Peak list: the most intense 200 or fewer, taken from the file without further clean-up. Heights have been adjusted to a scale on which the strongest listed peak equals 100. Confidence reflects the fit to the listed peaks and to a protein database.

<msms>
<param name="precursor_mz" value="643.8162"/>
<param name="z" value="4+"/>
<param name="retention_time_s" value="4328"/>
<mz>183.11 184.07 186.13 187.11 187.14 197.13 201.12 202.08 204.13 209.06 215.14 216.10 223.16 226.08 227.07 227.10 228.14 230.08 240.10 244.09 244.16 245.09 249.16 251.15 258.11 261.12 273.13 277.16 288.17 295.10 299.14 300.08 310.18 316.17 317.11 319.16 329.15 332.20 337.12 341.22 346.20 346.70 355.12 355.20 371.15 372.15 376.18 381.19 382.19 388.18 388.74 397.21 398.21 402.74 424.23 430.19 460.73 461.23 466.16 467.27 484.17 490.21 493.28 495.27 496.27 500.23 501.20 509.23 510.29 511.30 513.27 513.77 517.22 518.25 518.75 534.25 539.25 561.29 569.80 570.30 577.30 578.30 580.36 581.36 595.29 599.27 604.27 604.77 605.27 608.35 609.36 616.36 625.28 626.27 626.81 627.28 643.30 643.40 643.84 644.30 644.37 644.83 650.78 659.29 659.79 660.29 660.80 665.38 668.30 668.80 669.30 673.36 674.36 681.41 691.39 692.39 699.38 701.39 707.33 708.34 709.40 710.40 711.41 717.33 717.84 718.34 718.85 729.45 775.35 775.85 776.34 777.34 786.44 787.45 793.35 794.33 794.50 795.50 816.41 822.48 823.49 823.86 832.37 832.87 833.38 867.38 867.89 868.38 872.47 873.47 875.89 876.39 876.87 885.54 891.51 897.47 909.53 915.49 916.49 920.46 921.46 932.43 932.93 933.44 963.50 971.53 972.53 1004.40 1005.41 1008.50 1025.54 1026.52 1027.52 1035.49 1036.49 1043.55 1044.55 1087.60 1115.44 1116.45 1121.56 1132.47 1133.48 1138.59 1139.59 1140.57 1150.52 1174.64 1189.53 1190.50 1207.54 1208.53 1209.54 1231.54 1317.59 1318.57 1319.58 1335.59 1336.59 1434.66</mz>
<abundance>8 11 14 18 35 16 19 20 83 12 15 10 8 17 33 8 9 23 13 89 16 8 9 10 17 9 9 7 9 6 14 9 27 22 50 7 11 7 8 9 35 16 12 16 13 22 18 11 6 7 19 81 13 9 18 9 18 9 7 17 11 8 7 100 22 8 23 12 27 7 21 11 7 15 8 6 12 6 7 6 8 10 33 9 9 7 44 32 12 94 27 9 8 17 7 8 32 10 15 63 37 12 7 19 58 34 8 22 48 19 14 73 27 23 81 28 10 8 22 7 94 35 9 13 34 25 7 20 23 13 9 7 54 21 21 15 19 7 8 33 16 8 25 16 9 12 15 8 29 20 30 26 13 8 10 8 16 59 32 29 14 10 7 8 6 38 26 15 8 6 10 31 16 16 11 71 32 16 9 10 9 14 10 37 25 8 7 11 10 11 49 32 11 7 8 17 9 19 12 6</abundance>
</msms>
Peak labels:
  204.13 y2
  319.16 y3
  376.18 y4
  539.25 y5
  707.33 y7
  920.46 y9
  460.73 y9^2+
  1035.49 y10
  518.25 y10^2+
  1150.52 y11
  1207.54 y12
  604.27 y12^2+
  1335.59 y13
  668.30 y13^2+
  1434.66 y14
  717.84 y14^2+
  775.35 y15^2+
  832.37 y16^2+
  875.89 y17^2+
  932.43 y18^2+
  424.23 b4
  495.27 b5
  608.35 b6
  709.40 b7
  355.20 b7^2+
  822.48 b8
  1138.59 b11
  569.80 b11^2+
  186.13 y2-18
  187.11 y2-17
  261.12 y5-18^2+
  1189.53 y12-18
  1317.59 y13-18
  1318.57 y13-17
  659.29 y13-18^2+
  659.79 y13-17^2+
  823.86 y16-17^2+
  867.38 y17-17^2+
  691.39 b7-18
  346.20 b7-18^2+
  402.74 b8-18^2+
  891.51 b9-18
  1121.56 b11-17
  561.29 b11-17^2+
  1008.50 b20-18^2+
  467.27 a5
  580.36 a6
  681.41 a7
  183.11 internal LS-18
  184.07 internal SN-18
  187.14 internal LT-28
  197.13 internal LT-18
  201.12 internal LS
  202.08 internal SN
  215.14 internal LT
  228.14 internal VQ
  230.08 internal ND
  317.11 internal SND
  329.15 internal NDV
  430.19 internal LSND
  346.70 b7-18^2+ isotope
  461.23 y9^2+ isotope
  496.27 b5 isotope
  518.75 y10^2+ isotope
  570.30 b11^2+ isotope
  581.36 a6 isotope
  604.77 y12^2+ isotope
  605.27 y12^2+ 2nd isotope
  609.36 b6 isotope
  660.29 y13-17^2+ isotope
  660.80 y13-17^2+ 2nd isotope
  668.80 y13^2+ isotope
  669.30 y13^2+ 2nd isotope
  692.39 b7-18 isotope
  708.34 y7 isotope
  710.40 b7 isotope
  711.41 b7 2nd isotope
  718.34 y14^2+ isotope
  775.85 y15^2+ isotope
  823.49 b8 isotope
  832.87 y16^2+ isotope
  867.89 y17-17^2+ isotope
  868.38 y17-17^2+ 2nd isotope
  876.39 y17^2+ isotope
  921.46 y9 isotope
  932.93 y18^2+ isotope
  933.44 y18^2+ 2nd isotope
  1036.49 y10 isotope
  1139.59 b11 isotope
  1208.53 y12 isotope
  1209.54 y12 2nd isotope
  1319.58 y13-17 isotope
  1336.59 y13 isotope
Peptide call: RD[-18.0106]GLALTLSNDVQGDDGRPAYGDGK - fairly high
PTMs: dehydration on D2
Calculated mass: 2571.2314 Da
Mass error: +1.7 ppm
Bond coverage: 18 of 24
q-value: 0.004
Precursor neutral mass: 2571.236 Da
Order not fixed by the main ion series: R1-L4, G17-R18, P19-A20, G24-K25

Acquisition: Taxonomy: Bombyx mori. Conditions of this sample: material: whole animal; time: egg, freshly laid (white); stage: egg. Digested with trypsin. Which instrument and fragmentation? Orbitrap Exploris 480 and HCD.